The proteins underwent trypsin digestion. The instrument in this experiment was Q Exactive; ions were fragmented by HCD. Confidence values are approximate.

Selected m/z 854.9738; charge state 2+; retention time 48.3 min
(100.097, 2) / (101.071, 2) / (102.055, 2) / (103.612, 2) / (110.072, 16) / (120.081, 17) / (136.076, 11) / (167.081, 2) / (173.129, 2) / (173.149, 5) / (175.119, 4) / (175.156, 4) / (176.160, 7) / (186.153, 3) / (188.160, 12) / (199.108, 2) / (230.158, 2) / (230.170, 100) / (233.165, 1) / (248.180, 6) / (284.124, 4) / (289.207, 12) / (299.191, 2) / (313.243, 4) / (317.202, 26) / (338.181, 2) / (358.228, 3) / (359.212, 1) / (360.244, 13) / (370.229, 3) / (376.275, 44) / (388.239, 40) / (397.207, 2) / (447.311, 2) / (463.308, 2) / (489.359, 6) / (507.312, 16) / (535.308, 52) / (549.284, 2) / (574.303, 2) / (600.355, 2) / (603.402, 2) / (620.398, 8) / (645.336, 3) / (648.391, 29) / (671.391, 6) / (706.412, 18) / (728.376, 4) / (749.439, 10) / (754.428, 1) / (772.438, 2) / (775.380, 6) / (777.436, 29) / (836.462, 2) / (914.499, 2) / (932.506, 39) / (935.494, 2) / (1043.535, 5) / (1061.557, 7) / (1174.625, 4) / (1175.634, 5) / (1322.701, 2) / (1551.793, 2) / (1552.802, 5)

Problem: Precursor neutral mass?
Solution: 1707.933 Da, the result of (m/z minus 1.00728) times 2.

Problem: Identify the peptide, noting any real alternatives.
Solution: (tmt)-SAFLEPEGLC(cam)K(tmt) 90%; else (tmt)-SAFLEPEGC(cam)LK(tmt) 10%
The order of two neighbouring residues is in doubt.

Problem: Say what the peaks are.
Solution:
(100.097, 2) [?] / (101.071, 2) [?] / (102.055, 2) [E immonium] / (103.612, 2) [?] / (110.072, 16) [?] / (120.081, 17) [F immonium] / (136.076, 11) [?] / (167.081, 2) [?] / (173.129, 2) [?] / (173.149, 5) [?] / (175.119, 4) [?] / (175.156, 4) [?] / (176.160, 7) [?] / (186.153, 3) [?] / (188.160, 12) [?] / (199.108, 2) [?] / (230.158, 2) [?] / (230.170, 100) [cleaved tag] / (233.165, 1) [?] / (248.180, 6) [?] / (284.124, 4) [internal-PEG] / (289.207, 12) [a1] / (299.191, 2) [?] / (313.243, 4) [?] / (317.202, 26) [b1] / (338.181, 2) [?] / (358.228, 3) [?] / (359.212, 1) [?] / (360.244, 13) [a2] / (370.229, 3) [b2-H2O] / (376.275, 44) [y1] / (388.239, 40) [b2] / (397.207, 2) [internal-PEGL] / (447.311, 2) [?] / (463.308, 2) [?] / (489.359, 6) [?] / (507.312, 16) [a3] / (535.308, 52) [b3] / (549.284, 2) [?] / (574.303, 2) [?] / (600.355, 2) [?] / (603.402, 2) [?] / (620.398, 8) [a4] / (645.336, 3) [?] / (648.391, 29) [b4] / (671.391, 6) [?] / (706.412, 18) [y4] / (728.376, 4) [?] / (749.439, 10) [a5] / (754.428, 1) [?] / (772.438, 2) [?] / (775.380, 6) [?] / (777.436, 29) [b5] / (836.462, 2) [?] / (914.499, 2) [y6-H2O] / (932.506, 39) [y6] / (935.494, 2) [?] / (1043.535, 5) [y7-H2O] / (1061.557, 7) [y7] / (1174.625, 4) [y8] / (1175.634, 5) [y8 M+1] / (1322.701, 2) [?] / (1551.793, 2) [?] / (1552.802, 5) [?]

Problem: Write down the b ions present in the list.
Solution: b1, b2, b3, b4 and b5.

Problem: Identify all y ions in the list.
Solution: y1, y4, y6, y7 and y8.

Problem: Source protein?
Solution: Germinal-center associated nuclear protein (Mcm3ap, Q9WUU9), residues 930 to 940.

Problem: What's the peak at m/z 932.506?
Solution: Peak at m/z 932.506, assigned y6: the last 6 residues (PEGLCK), charge 1+.